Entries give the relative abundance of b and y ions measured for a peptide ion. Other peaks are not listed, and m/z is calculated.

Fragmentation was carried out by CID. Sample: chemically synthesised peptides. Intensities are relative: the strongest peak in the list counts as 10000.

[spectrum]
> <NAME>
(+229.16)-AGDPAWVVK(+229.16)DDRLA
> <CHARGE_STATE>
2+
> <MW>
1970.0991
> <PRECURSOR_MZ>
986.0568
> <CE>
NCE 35
ion at 301.207, 200 b1
ion at 358.229, 200 b2
ion at 473.256, 6001 b3
ion at 474.267, 800 y4
ion at 749.933, 10000 y11²⁺
ion at 827.425, 400 b6
ion at 835.957, 200 y13²⁺
ion at 926.493, 100 b7
ion at 941.533, 1300 b13²⁺
ion at 1497.847, 300 b10
ion at 1498.858, 6802 y11
ion at 1670.906, 100 y13

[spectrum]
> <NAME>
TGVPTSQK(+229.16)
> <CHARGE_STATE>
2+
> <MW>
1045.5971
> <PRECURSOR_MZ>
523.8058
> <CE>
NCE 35
ion at 258.145, 200 b3
ion at 376.276, 400 y1
ion at 395.237, 10000 y5²⁺
ion at 444.771, 400 y6²⁺
ion at 504.334, 300 y2
ion at 543.277, 100 b6
ion at 591.366, 500 y3
ion at 671.336, 100 b7
ion at 692.414, 200 y4
ion at 789.467, 1200 y5

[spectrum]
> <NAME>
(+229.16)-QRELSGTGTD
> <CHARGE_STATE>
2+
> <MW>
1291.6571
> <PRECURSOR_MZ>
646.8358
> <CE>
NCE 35
ion at 235.092, 300 y2
ion at 292.114, 200 y3
ion at 358.229, 700 b1
ion at 393.162, 400 y4
ion at 422.248, 900 b5²⁺
ion at 450.183, 300 y5
ion at 450.759, 1000 b6²⁺
ion at 501.283, 2100 b7²⁺
ion at 514.330, 2100 b2
ion at 529.793, 3701 b8²⁺
ion at 537.215, 400 y6
ion at 580.317, 10000 b9²⁺
ion at 756.457, 1000 b4
ion at 779.342, 100 y8
ion at 843.489, 600 b5
ion at 900.510, 500 b6
ion at 935.443, 900 y9
ion at 1001.558, 500 b7
ion at 1058.579, 600 b8

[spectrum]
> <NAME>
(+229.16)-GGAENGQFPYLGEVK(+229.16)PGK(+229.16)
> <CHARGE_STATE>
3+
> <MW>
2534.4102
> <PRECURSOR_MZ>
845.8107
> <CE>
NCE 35
ion at 287.192, 100 b1
ion at 344.213, 300 b2
ion at 376.276, 1100 y1
ion at 415.250, 900 b3
ion at 433.297, 500 y2
ion at 444.308, 900 y4²⁺
ion at 493.842, 1300 y5²⁺
ion at 530.350, 7002 y3
ion at 544.293, 1700 b4
ion at 558.363, 500 y6²⁺
ion at 586.874, 2100 y7²⁺
ion at 643.416, 1500 y8²⁺
ion at 658.336, 1000 b5
ion at 715.357, 900 b6
ion at 724.948, 100 y9²⁺
ion at 773.474, 3799 y10²⁺
ion at 887.608, 2000 y4
ion at 911.037, 300 y12²⁺
ion at 939.548, 1000 y13²⁺
ion at 986.676, 1100 y5
ion at 990.484, 4800 b8
ion at 996.570, 500 y14²⁺
ion at 1003.541, 10000 b15²⁺
ion at 1052.067, 200 b16²⁺
ion at 1061.091, 200 y15²⁺
ion at 1080.578, 300 b17²⁺
ion at 1115.719, 400 y6
ion at 1125.120, 100 y17²⁺
ion at 1172.740, 2900 y7
ion at 1250.600, 800 b10
ion at 1285.824, 400 y8
ion at 1363.684, 600 b11
ion at 1420.706, 200 b12
ion at 1448.888, 100 y9
ion at 1545.940, 1000 y10
ion at 1549.748, 300 b13
ion at 1648.817, 400 b14

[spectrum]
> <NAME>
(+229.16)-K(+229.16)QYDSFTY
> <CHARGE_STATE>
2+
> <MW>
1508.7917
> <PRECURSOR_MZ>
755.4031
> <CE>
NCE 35
ion at 283.129, 100 y2
ion at 497.292, 10000 b4²⁺
ion at 540.808, 1400 b5²⁺
ion at 587.428, 400 b1
ion at 614.342, 3799 b6²⁺
ion at 664.866, 3101 b7²⁺
ion at 715.487, 1200 b2
ion at 878.550, 100 b3
ion at 993.577, 400 b4
ion at 1080.609, 200 b5
ion at 1227.677, 300 b6

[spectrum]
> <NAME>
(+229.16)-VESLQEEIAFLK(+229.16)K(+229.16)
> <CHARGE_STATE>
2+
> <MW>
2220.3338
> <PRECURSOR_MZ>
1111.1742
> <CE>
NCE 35
ion at 329.239, 600 b1
ion at 376.276, 1801 y1
ion at 458.281, 3201 b2
ion at 545.313, 2900 b3
ion at 589.407, 400 y6²⁺
ion at 653.929, 500 y7²⁺
ion at 658.397, 2600 b4
ion at 718.450, 400 y8²⁺
ion at 733.534, 5698 y2
ion at 782.479, 500 y9²⁺
ion at 786.456, 4099 b5
ion at 839.021, 600 y10²⁺
ion at 846.618, 5200 y3
ion at 882.537, 2200 y11²⁺
ion at 915.498, 5898 b6
ion at 923.540, 2600 b12²⁺
ion at 947.059, 2400 y12²⁺
ion at 993.686, 7300 y4
ion at 1044.541, 8999 b7
ion at 1064.723, 10000 y5
ion at 1157.625, 6099 b8
ion at 1177.807, 5098 y6
ion at 1228.662, 6001 b9
ion at 1306.850, 4199 y7
ion at 1375.731, 3601 b10
ion at 1435.892, 3601 y8
ion at 1488.815, 1700 b11
ion at 1563.951, 2300 y9
ion at 1677.035, 1100 y10
ion at 1764.067, 2100 y11
ion at 1846.073, 1500 b12
ion at 1893.110, 1500 y12

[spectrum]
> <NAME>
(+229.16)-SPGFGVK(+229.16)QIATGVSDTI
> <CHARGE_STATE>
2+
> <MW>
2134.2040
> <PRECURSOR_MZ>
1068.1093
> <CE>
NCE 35
ion at 317.202, 200 b1
ion at 414.255, 200 b2
ion at 471.276, 200 b3
ion at 618.345, 400 b4
ion at 630.379, 800 b8²⁺
ion at 675.366, 200 b5
ion at 681.396, 100 y11²⁺
ion at 686.921, 1300 b9²⁺
ion at 692.346, 100 y7
ion at 722.440, 1400 b10²⁺
ion at 759.440, 700 y13²⁺
ion at 763.383, 200 y8
ion at 772.964, 1801 b11²⁺
ion at 774.435, 400 b6
ion at 801.474, 2600 b12²⁺
ion at 832.975, 600 y14²⁺
ion at 851.009, 3401 b13²⁺
ion at 861.485, 300 y15²⁺
ion at 876.467, 600 y9
ion at 894.525, 1899 b14²⁺
ion at 910.012, 1200 y16²⁺
ion at 952.038, 10000 b15²⁺
ion at 1002.562, 4900 b16²⁺
ion at 1004.526, 3799 y10
ion at 1131.693, 600 b7
ion at 1259.751, 500 b8
ion at 1361.784, 500 y11
ion at 1372.835, 600 b9
ion at 1443.872, 500 b10
ion at 1517.874, 300 y13
ion at 1544.920, 200 b11
ion at 1601.942, 200 b12
ion at 1819.016, 500 y16

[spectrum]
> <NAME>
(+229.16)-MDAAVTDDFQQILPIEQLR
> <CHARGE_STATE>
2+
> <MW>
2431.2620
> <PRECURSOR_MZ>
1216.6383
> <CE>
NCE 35
ion at 361.211, 200 b1
ion at 416.262, 500 y3
ion at 476.238, 4900 b2
ion at 545.304, 800 y4
ion at 547.275, 2800 b3
ion at 555.338, 100 y9²⁺
ion at 618.312, 5400 b4
ion at 619.367, 700 y10²⁺
ion at 658.388, 300 y5
ion at 692.901, 500 y11²⁺
ion at 717.380, 3701 b5
ion at 755.441, 10000 y6
ion at 818.428, 900 b6
ion at 858.452, 600 y14²⁺
ion at 868.525, 4900 y7
ion at 907.986, 300 y15²⁺
ion at 933.455, 7100 b7
ion at 943.505, 200 y16²⁺
ion at 979.023, 200 y17²⁺
ion at 981.609, 1700 y8
ion at 1036.537, 100 y18²⁺
ion at 1048.482, 7300 b8
ion at 1109.668, 1200 y9
ion at 1195.550, 1600 b9
ion at 1237.726, 700 y10
ion at 1323.609, 1500 b10
ion at 1384.795, 6001 y11
ion at 1451.667, 3501 b11
ion at 1499.822, 5000 y12
ion at 1564.751, 3601 b12
ion at 1614.849, 1899 y13
ion at 1677.836, 6001 b13
ion at 1715.896, 3701 y14
ion at 1814.965, 1801 y15
ion at 1886.002, 700 y16
ion at 1887.972, 1000 b15
ion at 1957.039, 2500 y17

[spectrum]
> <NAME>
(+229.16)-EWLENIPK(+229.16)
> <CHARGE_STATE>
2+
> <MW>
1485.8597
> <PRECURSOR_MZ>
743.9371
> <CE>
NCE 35
ion at 359.213, 2000 b1
ion at 376.276, 1100 y1
ion at 473.328, 10000 y2
ion at 545.292, 1801 b2
ion at 586.413, 700 y3
ion at 658.376, 1700 b3
ion at 700.456, 1400 y4
ion at 787.419, 1600 b4
ion at 829.498, 1200 y5
ion at 901.462, 2600 b5
ion at 942.582, 700 y6
ion at 1014.546, 2300 b6
ion at 1111.599, 100 b7
ion at 1128.661, 400 y7